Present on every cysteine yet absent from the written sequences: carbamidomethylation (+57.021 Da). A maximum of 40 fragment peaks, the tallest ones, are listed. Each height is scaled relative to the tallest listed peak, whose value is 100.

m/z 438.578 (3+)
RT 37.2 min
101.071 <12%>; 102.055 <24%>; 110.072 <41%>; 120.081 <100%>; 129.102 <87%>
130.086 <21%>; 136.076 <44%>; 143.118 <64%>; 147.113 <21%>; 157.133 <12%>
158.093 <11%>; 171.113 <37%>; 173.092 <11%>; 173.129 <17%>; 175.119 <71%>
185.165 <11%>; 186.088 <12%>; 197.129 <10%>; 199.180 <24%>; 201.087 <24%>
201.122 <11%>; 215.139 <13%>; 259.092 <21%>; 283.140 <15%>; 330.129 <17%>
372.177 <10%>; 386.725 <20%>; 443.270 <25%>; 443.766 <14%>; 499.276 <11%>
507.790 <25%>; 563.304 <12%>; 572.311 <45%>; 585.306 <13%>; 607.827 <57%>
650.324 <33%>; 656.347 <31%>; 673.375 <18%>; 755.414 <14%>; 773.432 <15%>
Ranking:
#1 VAEELVAAARER 0.99
PTMs: none
Molecular formula: C55H96N18O19
Monoisotopic mass: 1312.7099 Da
Bond coverage: 7 of 11
Organism: Homo sapiens
Precursor neutral mass: 1312.712 Da
Residues whose order the peaks leave open: A7-E11
Fragment annotation: 175.119 y1, 143.118 a2, 607.827 y11++, 572.311 y10++, 171.113 b2, 656.347 y6-NH3, 507.790 y9++, 443.270 y8++, 102.055 imm(E), 201.087 AE internal, 259.092 EE internal, 386.725 y7++, 673.375 y6, 330.129 AEE internal, 755.414 y7-NH3, 585.306 y5-NH3, 563.304 y10-H2O++, 499.276 y9-NH3++, 158.093 y1-NH3, 173.092 AE-CO internal, 372.177 EEL internal

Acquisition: The sample is from Homo sapiens. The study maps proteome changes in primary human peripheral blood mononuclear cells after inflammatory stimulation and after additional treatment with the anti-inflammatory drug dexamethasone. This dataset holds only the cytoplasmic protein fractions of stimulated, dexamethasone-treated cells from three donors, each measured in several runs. Sample conditions: material: peripheral blood mononuclear cells; treatment: inflammatory stimulation plus dexamethasone; extract: cytoplasmic proteins. The enzyme used for digestion was trypsin. Ions fragmented via HCD.